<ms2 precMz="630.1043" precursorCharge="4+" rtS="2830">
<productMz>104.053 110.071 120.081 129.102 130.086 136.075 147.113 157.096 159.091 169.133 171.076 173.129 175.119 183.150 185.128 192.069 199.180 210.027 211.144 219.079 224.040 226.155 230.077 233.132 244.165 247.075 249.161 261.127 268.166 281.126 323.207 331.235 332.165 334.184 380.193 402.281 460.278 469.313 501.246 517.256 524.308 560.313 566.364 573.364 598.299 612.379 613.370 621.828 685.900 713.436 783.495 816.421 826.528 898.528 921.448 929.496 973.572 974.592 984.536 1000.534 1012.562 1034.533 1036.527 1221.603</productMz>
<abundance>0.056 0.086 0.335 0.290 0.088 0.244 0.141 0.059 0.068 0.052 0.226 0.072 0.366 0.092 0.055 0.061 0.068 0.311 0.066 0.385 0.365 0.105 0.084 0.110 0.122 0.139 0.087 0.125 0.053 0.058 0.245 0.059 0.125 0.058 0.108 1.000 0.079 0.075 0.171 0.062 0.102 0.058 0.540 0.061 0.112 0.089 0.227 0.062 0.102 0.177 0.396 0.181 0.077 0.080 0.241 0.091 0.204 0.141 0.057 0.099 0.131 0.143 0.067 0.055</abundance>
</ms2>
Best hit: KPTC[+71.0371]PPPELLGGPSVFIFPPKPK (probable)
Measured neutral mass: 2516.388 Da
Matched peaks: y1 +K at 147.113, y2 +P at 244.165, y4 +PK at 469.313, y5 +P at 566.364, y6 +F at 713.436, y7 +I at 826.528, y8 +F at 973.572, y13^2 at 685.900, b2 +KP at 226.155, b4 +TC[+71.0371] at 501.246, b5 +P at 598.299, b8 +PPE at 921.448, b9 +L at 1034.533, y1-H2O at 129.102, y1-NH3 at 130.086, int. PPK at 323.207, imm. F at 120.081

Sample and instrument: Digested with trypsin. Measurements were performed with Q Exactive HF as the instrument.